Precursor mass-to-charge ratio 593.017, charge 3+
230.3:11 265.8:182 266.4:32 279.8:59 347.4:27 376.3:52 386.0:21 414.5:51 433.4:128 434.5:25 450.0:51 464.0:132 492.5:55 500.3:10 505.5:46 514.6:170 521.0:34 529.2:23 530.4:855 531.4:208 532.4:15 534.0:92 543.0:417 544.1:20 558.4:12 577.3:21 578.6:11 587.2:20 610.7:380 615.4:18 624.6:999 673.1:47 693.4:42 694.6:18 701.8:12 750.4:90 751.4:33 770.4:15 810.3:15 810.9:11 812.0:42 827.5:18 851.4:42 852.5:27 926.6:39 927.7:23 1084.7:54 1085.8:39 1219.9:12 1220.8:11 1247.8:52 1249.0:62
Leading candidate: (+229.16)-RGDIVGVTGYPGK(+229.16) - confident, 99%
Formula: C74[13C]8H135N19[15N]2O22; Calculated mass: 1776.0300 Da; Species: Paratrimastix pyriformis; Observed mass: 1776.029 Da
Marked peaks: 265.8 -> y3²⁺, 279.8 -> b3²⁺, 347.4 -> y4²⁺, 376.3 -> y1, 386.0 -> b5²⁺, 414.5 -> b6²⁺, 433.4 -> y2, 434.5 -> y2+i, 464.0 -> b7²⁺, 505.5 -> b8-H2O²⁺, 514.6 -> b8²⁺, 530.4 -> y3, 531.4 -> y3+i, 534.0 -> b9-H2O²⁺, 543.0 -> b9²⁺, 558.4 -> b3, 587.2 -> precursor-H2O³⁺, 610.7 -> y10²⁺, 624.6 -> b10²⁺, 673.1 -> b11²⁺, 693.4 -> y4, 694.6 -> y4+i, 750.4 -> y5, 751.4 -> y5+i, 851.4 -> y6, 852.5 -> y6+i, 926.6 -> b7, 927.7 -> b7+i, 1084.7 -> b9, 1085.8 -> b9+i, 1247.8 -> b10

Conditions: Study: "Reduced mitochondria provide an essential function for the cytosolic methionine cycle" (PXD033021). The sample under study is from Paratrimastix pyriformis. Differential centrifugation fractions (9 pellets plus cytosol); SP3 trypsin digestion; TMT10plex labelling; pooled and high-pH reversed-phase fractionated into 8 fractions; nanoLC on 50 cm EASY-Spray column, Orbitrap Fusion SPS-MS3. Conditions of this sample: material: cells; tmt channels: differential centrifugation subcellular fractions (LOPIT). enzyme=trypsin. The peptide ions were fragmented by CID; the mass spectrometer was Orbitrap Fusion. The fragment scans are low resolution (about ±0.5 m/z).